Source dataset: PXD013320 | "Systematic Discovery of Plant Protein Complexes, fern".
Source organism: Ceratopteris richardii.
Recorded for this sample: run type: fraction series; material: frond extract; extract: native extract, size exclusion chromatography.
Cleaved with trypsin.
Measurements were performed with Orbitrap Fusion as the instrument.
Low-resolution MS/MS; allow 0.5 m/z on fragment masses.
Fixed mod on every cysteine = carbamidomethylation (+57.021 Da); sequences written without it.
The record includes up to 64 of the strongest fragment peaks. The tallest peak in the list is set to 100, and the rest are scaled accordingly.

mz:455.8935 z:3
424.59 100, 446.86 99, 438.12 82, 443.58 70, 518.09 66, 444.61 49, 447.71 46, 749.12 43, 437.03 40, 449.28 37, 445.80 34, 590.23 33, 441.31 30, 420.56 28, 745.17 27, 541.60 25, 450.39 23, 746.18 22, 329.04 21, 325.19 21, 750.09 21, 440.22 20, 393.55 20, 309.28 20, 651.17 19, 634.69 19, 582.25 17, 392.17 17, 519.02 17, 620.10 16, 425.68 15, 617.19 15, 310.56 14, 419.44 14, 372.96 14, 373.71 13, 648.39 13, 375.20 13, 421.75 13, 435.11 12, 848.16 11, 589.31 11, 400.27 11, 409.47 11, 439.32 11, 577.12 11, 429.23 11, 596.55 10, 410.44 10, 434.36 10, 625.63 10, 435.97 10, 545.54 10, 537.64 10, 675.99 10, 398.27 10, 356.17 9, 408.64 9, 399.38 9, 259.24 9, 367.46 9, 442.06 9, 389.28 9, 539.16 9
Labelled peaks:
y5: 518.09
y6 +V: 617.19
y6++: 309.28
b6: 620.10
b6++: 310.56
b7 +E: 749.12
b7++: 375.20
b8 +V: 848.16
b8++: 424.59
y5 isotope: 519.02
b7 isotope: 750.09
Candidates:
#1 SQDFAAEVAAQTK, firm
Calculated monoisotopic mass: 1364.6572 Da
Error: +1.1 ppm
Explained intensity: 23%
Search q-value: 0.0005
Organism: Ceratopteris richardii
Measured neutral mass: 1364.659 Da
Stretches of unproven order: S1-A6, A9-K13